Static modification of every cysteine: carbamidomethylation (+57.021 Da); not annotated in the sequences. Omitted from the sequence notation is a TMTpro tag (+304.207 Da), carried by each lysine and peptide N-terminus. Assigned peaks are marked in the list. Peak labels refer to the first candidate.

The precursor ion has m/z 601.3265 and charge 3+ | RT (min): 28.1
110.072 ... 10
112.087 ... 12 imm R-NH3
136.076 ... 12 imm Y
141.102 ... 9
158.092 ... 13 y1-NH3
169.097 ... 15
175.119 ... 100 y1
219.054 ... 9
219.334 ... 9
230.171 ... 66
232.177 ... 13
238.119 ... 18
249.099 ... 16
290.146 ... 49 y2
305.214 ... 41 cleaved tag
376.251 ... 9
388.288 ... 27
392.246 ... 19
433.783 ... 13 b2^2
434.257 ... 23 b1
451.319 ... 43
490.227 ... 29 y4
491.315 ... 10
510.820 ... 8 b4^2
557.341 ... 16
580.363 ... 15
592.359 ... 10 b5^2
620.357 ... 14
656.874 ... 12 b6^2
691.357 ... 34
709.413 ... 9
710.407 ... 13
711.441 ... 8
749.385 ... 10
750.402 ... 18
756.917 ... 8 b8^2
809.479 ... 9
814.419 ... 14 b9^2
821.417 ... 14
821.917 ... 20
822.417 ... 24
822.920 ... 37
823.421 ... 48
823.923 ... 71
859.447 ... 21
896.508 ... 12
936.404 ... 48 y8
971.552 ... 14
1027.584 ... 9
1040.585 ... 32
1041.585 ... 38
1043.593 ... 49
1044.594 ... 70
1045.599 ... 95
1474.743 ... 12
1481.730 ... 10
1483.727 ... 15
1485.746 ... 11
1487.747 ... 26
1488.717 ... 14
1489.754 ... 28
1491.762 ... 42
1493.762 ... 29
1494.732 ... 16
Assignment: EKPGYEAEDR
Confidence: secure
Other candidates: none close
PTMs: only the fixed ones
Formula: C66[13C]14H126N16[15N]4O26
Calculated mass: 1800.9503 Da
Precursor error: +4.1 ppm
Bonds covered: 7 of 9
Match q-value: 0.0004

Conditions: The sample is from Arabidopsis thaliana. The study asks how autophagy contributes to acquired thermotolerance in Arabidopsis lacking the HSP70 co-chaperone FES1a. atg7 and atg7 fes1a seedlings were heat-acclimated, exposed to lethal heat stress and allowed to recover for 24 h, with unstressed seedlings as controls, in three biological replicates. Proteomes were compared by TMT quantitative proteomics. Sample details: material: seedlings; medium: MS solid medium. Digest: trypsin. Data were collected with HCD fragmentation on Q Exactive HF.